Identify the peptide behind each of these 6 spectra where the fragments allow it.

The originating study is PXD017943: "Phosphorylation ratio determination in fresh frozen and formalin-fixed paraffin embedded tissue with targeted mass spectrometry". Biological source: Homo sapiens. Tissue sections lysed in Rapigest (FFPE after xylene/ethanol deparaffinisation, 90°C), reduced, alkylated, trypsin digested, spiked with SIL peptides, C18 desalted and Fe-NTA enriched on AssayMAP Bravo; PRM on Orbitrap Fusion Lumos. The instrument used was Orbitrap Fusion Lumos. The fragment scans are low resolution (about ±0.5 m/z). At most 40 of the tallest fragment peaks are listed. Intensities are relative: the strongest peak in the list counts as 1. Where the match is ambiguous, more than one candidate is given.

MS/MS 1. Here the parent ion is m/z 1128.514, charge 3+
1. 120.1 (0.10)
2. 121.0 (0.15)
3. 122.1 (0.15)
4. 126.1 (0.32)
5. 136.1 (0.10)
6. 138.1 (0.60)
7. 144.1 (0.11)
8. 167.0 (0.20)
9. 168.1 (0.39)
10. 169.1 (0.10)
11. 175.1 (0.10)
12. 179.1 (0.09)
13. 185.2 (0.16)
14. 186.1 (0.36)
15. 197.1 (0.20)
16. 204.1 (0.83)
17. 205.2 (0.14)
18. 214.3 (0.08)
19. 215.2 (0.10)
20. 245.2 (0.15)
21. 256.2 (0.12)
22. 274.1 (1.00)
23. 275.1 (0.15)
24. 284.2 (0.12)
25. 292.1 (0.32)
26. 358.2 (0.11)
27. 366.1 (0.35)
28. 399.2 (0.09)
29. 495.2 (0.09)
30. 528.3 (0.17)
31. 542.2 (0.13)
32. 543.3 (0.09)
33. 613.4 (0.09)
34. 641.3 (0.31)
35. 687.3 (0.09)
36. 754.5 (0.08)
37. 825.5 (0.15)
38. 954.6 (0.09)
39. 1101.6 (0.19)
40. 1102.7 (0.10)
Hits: no confident match

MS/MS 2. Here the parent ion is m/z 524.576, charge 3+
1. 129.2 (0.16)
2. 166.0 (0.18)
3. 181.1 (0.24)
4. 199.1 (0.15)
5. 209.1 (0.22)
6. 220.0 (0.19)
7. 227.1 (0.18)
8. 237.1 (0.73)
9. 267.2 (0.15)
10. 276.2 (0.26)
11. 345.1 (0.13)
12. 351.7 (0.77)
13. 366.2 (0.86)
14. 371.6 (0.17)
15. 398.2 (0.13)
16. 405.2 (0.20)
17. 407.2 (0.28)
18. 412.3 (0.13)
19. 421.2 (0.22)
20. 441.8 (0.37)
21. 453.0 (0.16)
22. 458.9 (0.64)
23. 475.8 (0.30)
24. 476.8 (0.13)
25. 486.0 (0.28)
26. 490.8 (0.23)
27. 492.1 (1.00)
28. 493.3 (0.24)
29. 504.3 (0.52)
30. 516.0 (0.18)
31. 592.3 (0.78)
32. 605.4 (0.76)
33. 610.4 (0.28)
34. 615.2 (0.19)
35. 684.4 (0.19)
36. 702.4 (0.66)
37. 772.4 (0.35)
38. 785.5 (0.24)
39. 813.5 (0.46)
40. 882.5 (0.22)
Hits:
1) VHEPEPT[Phospho]PTVETR | confident
Peak identities:
1. 129.2 (0.16) <unknown>
2. 166.0 (0.18) <unknown>
3. 181.1 (0.24) <unknown>
4. 199.1 (0.15) <unknown>
5. 209.1 (0.22) <a2>
6. 220.0 (0.19) <unknown>
7. 227.1 (0.18) <unknown>
8. 237.1 (0.73) <b2>
9. 267.2 (0.15) <unknown>
10. 276.2 (0.26) <y2>
11. 345.1 (0.13) <b6(2+)>
12. 351.7 (0.77) <y6(2+)>
13. 366.2 (0.86) <b3>
14. 371.6 (0.17) <unknown>
15. 398.2 (0.13) <unknown>
16. 405.2 (0.20) <y3>
17. 407.2 (0.28) <unknown>
18. 412.3 (0.13) <unknown>
19. 421.2 (0.22) <unknown>
20. 441.8 (0.37) <y8-H3PO4(2+) or y7(2+)>
21. 453.0 (0.16) <unknown>
22. 458.9 (0.64) <unknown>
23. 475.8 (0.30) <unknown>
24. 476.8 (0.13) <unknown>
25. 486.0 (0.28) <unknown>
26. 490.8 (0.23) <y8(2+)>
27. 492.1 (1.00) <precursor-H3PO4(3+)>
28. 493.3 (0.24) <unknown>
29. 504.3 (0.52) <y4>
30. 516.0 (0.18) <unknown>
31. 592.3 (0.78) <b5>
32. 605.4 (0.76) <y5>
33. 610.4 (0.28) <unknown>
34. 615.2 (0.19) <unknown>
35. 684.4 (0.19) <y6-H2O>
36. 702.4 (0.66) <y6>
37. 772.4 (0.35) <b7-H3PO4>
38. 785.5 (0.24) <y7-H3PO4>
39. 813.5 (0.46) <unknown>
40. 882.5 (0.22) <y8-H3PO4>

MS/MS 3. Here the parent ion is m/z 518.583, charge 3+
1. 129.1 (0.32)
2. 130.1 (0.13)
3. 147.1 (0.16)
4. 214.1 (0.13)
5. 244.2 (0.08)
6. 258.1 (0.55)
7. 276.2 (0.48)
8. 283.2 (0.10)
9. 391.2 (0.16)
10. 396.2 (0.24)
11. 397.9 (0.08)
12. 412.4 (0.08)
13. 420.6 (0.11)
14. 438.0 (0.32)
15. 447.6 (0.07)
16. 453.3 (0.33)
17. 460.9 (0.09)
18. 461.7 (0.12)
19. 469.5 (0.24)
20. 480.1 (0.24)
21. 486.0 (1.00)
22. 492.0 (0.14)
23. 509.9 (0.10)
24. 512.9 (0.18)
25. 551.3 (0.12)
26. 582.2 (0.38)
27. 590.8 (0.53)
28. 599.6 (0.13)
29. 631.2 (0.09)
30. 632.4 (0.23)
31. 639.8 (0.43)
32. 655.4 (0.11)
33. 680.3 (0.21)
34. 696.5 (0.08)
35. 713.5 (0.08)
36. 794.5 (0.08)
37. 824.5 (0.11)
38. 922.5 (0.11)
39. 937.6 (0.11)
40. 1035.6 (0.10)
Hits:
1) QEVSRGGDLNLAS[Phospho]K | possible
2) QEVS[Phospho]RGGDLNLASK | unlikely
The peaks do not settle the modification site.
Peak identities under the best match:
1. 129.1 (0.32) <y1-H2O>
2. 130.1 (0.13) <unknown>
3. 147.1 (0.16) <y1>
4. 214.1 (0.13) <unknown>
5. 244.2 (0.08) <unknown>
6. 258.1 (0.55) <b2>
7. 276.2 (0.48) <unknown>
8. 283.2 (0.10) <unknown>
9. 391.2 (0.16) <unknown>
10. 396.2 (0.24) <unknown>
11. 397.9 (0.08) <unknown>
12. 412.4 (0.08) <unknown>
13. 420.6 (0.11) <y7(2+)>
14. 438.0 (0.32) <unknown>
15. 447.6 (0.07) <unknown>
16. 453.3 (0.33) <unknown>
17. 460.9 (0.09) <unknown>
18. 461.7 (0.12) <unknown>
19. 469.5 (0.24) <unknown>
20. 480.1 (0.24) <y4-H2O>
21. 486.0 (1.00) <precursor-H3PO4(3+)>
22. 492.0 (0.14) <unknown>
23. 509.9 (0.10) <unknown>
24. 512.9 (0.18) <precursor-H2O(3+)>
25. 551.3 (0.12) <unknown>
26. 582.2 (0.38) <b5-H2O>
27. 590.8 (0.53) <unknown>
28. 599.6 (0.13) <y11(2+)>
29. 631.2 (0.09) <unknown>
30. 632.4 (0.23) <unknown>
31. 639.8 (0.43) <y12-H2O(2+)>
32. 655.4 (0.11) <b13-H3PO4(2+)>
33. 680.3 (0.21) <unknown>
34. 696.5 (0.08) <unknown>
35. 713.5 (0.08) <y13(2+)>
36. 794.5 (0.08) <unknown>
37. 824.5 (0.11) <unknown>
38. 922.5 (0.11) <unknown>
39. 937.6 (0.11) <unknown>
40. 1035.6 (0.10) <unknown>

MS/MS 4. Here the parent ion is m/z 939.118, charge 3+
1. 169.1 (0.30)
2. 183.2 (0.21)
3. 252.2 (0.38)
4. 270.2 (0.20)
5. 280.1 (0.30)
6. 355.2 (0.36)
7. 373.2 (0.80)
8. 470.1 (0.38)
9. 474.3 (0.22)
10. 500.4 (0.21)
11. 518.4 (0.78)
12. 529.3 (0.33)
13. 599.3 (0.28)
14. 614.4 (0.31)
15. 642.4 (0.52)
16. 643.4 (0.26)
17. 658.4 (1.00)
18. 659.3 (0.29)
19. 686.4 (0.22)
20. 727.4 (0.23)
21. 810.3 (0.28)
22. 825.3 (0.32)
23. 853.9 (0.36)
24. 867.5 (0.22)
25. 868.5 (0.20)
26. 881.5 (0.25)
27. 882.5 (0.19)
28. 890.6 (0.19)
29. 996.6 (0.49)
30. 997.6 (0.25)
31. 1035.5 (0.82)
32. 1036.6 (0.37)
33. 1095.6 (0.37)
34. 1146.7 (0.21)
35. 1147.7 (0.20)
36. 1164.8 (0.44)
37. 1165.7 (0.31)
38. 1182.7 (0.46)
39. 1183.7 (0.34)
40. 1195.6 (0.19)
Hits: unidentified

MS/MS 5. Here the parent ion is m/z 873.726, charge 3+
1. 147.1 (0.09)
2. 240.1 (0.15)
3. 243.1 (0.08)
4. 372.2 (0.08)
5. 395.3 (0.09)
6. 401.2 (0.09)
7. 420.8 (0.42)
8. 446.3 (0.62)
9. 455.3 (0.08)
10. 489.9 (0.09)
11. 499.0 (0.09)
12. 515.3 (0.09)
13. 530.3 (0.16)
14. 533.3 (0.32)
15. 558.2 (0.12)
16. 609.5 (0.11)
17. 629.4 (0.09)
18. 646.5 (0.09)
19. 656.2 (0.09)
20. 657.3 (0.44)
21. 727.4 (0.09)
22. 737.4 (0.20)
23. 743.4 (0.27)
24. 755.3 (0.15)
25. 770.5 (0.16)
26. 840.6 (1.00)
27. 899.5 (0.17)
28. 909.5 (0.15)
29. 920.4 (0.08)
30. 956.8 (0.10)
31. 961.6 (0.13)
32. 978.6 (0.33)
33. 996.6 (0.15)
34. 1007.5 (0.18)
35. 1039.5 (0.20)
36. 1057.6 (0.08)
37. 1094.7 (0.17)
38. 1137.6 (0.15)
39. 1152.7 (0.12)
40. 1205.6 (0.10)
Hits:
1) T[Phospho]PS[Phospho]PLVLEGTIEQSS[Phospho]PPLSPTTK | confident
Peak identities:
1. 147.1 (0.09) <y1>
2. 240.1 (0.15) <unknown>
3. 243.1 (0.08) <unknown>
4. 372.2 (0.08) <y7(2+)>
5. 395.3 (0.09) <unknown>
6. 401.2 (0.09) <unknown>
7. 420.8 (0.42) <y8(2+)>
8. 446.3 (0.62) <y4>
9. 455.3 (0.08) <y9-H3PO4(2+)>
10. 489.9 (0.09) <unknown>
11. 499.0 (0.09) <y10-H3PO4(2+)>
12. 515.3 (0.09) <y5-H2O>
13. 530.3 (0.16) <unknown>
14. 533.3 (0.32) <y5>
15. 558.2 (0.12) <b5-H3PO4>
16. 609.5 (0.11) <unknown>
17. 629.4 (0.09) <y6-NH3>
18. 646.5 (0.09) <y6>
19. 656.2 (0.09) <b5>
20. 657.3 (0.44) <b6-H3PO4>
21. 727.4 (0.09) <a6>
22. 737.4 (0.20) <b6-H2O>
23. 743.4 (0.27) <y7>
24. 755.3 (0.15) <b6>
25. 770.5 (0.16) <b7-H3PO4>
26. 840.6 (1.00) <y8>
27. 899.5 (0.17) <b8-H3PO4>
28. 909.5 (0.15) <y9-H3PO4>
29. 920.4 (0.08) <unknown>
30. 956.8 (0.10) <unknown>
31. 961.6 (0.13) <unknown>
32. 978.6 (0.33) <b17-H2O(2+)>
33. 996.6 (0.15) <y10-H3PO4>
34. 1007.5 (0.18) <y9>
35. 1039.5 (0.20) <y19(2+)>
36. 1057.6 (0.08) <b10-H3PO4>
37. 1094.7 (0.17) <unknown>
38. 1137.6 (0.15) <b21-H3PO4(2+) or b10-H2O>
39. 1152.7 (0.12) <unknown>
40. 1205.6 (0.10) <y11-NH3>

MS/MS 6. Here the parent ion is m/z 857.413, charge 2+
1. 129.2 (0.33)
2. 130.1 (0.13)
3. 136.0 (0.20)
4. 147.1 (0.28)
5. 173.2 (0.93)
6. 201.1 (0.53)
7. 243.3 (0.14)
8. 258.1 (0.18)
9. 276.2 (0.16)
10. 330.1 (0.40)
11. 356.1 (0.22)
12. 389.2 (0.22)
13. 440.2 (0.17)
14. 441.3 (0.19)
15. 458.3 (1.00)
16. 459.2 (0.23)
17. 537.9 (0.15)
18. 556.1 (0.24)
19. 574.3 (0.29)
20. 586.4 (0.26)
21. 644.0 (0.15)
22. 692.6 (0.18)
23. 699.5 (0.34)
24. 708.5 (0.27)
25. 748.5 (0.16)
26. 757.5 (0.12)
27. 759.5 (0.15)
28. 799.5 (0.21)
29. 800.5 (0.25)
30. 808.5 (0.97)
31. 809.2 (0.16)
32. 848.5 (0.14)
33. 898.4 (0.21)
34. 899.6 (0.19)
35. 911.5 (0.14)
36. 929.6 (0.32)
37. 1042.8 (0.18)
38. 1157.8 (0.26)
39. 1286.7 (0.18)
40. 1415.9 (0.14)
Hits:
1) SLEEDLETLKS[Phospho]LEK | confident
Peak identities:
1. 129.2 (0.33) <y1-H2O>
2. 130.1 (0.13) <unknown>
3. 136.0 (0.20) <unknown>
4. 147.1 (0.28) <y1>
5. 173.2 (0.93) <a2>
6. 201.1 (0.53) <b2>
7. 243.3 (0.14) <unknown>
8. 258.1 (0.18) <y2-H2O>
9. 276.2 (0.16) <y2>
10. 330.1 (0.40) <b3>
11. 356.1 (0.22) <unknown>
12. 389.2 (0.22) <y3>
13. 440.2 (0.17) <unknown>
14. 441.3 (0.19) <b4-H2O>
15. 458.3 (1.00) <y4-H3PO4>
16. 459.2 (0.23) <unknown>
17. 537.9 (0.15) <unknown>
18. 556.1 (0.24) <y4 or b5-H2O>
19. 574.3 (0.29) <b5>
20. 586.4 (0.26) <y5-H3PO4>
21. 644.0 (0.15) <y11-H3PO4(2+)>
22. 692.6 (0.18) <unknown>
23. 699.5 (0.34) <y6-H3PO4>
24. 708.5 (0.27) <y12-H3PO4(2+)>
25. 748.5 (0.16) <y12-H2O(2+)>
26. 757.5 (0.12) <y12(2+)>
27. 759.5 (0.15) <unknown>
28. 799.5 (0.21) <unknown>
29. 800.5 (0.25) <y7-H3PO4>
30. 808.5 (0.97) <precursor-H3PO4(2+)>
31. 809.2 (0.16) <unknown>
32. 848.5 (0.14) <precursor-H2O(2+)>
33. 898.4 (0.21) <y7>
34. 899.6 (0.19) <unknown>
35. 911.5 (0.14) <unknown>
36. 929.6 (0.32) <y8-H3PO4>
37. 1042.8 (0.18) <unknown>
38. 1157.8 (0.26) <unknown>
39. 1286.7 (0.18) <y11-H3PO4>
40. 1415.9 (0.14) <y12-H3PO4>